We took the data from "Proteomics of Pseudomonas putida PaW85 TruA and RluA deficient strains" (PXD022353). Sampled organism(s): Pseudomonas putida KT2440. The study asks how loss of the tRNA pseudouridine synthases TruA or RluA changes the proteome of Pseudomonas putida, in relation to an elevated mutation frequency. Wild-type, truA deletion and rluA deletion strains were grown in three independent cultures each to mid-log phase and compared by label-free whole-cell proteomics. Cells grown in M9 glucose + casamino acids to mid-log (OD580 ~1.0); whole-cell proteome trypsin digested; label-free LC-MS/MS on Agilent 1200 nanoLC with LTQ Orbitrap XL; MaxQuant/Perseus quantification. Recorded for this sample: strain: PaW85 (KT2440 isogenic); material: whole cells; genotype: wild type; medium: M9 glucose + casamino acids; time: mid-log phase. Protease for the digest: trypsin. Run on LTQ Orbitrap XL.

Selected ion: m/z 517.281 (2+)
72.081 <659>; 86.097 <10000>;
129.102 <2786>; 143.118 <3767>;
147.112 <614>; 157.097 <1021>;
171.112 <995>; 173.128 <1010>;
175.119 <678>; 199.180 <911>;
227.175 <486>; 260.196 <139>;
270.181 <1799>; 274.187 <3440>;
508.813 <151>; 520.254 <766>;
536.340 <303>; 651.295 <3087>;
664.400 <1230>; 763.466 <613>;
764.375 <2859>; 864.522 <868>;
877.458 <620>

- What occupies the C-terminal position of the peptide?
  Arginine, written R.

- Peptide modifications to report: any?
  No modification to report.

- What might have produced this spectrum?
  1. GVILMMDVR (99%)

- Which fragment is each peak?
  [(175.119, "y1 +R"), (274.187, "y2 +V"), (520.254, "y4 +MD"), (651.295, "y5 +M"), (764.375, "y6 +L"), (877.458, "y7 +I"), (157.097, "b2 +GV"), (270.181, "b3 +I"), (129.102, "a2"), (199.180, "int. IL-CO"), (227.175, "int. IL"), (72.081, "imm. V"), (86.097, "imm. L/I")]
Probable second peptide in the scan: GLTVQYLLK (2+, m/z 517.82): y1 147.112, b2 171.112, y2 260.196, y4 536.340, y5 664.400, y6 763.466, y7 864.522